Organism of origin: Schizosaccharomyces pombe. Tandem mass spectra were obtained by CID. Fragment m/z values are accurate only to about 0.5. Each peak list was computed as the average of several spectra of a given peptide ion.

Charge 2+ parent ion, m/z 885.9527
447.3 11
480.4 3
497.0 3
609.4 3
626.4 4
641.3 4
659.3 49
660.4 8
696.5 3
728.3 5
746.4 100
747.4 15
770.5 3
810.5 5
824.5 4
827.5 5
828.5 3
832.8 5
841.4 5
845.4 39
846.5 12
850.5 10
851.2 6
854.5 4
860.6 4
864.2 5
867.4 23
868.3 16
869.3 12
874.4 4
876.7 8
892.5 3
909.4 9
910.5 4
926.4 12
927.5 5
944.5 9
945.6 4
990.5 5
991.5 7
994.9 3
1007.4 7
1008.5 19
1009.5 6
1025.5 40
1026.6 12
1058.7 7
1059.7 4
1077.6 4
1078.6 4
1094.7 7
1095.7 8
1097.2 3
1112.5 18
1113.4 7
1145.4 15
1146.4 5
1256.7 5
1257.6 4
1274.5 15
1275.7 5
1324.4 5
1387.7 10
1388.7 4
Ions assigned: 447.3 -> y4, 480.4 -> b5-NH3, 609.4 -> b6-NH3, 626.4 -> b6, 641.3 -> y6-H2O, 659.3 -> y6, 660.4 -> y6 13C, 696.5 -> b7-NH3, 728.3 -> y7-H2O, 746.4 -> y7, 747.4 -> y7 13C, 810.5 -> b8-NH3, 845.4 -> y8, 846.5 -> y8 13C, 909.4 -> b9-NH3, 910.5 -> b9-NH3 13C, 926.4 -> b9, 944.5 -> y9, 945.6 -> y9 13C, 1007.4 -> b10-H2O, 1008.5 -> b10-NH3, 1009.5 -> b10-NH3 13C, 1025.5 -> b10, 1026.6 -> b10 13C, 1094.7 -> b11-H2O, 1095.7 -> b11-NH3, 1112.5 -> b11, 1113.4 -> b11 13C, 1145.4 -> y11, 1146.4 -> y11 13C, 1256.7 -> y12-H2O, 1274.5 -> y12, 1275.7 -> y12 13C, 1387.7 -> y13, 1388.7 -> y13 13C
Possible identities:
1. LGNVIESNVVSPDGTNR (99%)
Modifications: none
Formula: C73H123N23O28
Calculated mass: 1769.8908 Da
Protein: Uncharacterized protein C4B3.03c (SPCC4B3.03c, Q9USJ3)
Position in protein: 586-602
Organism: Schizosaccharomyces pombe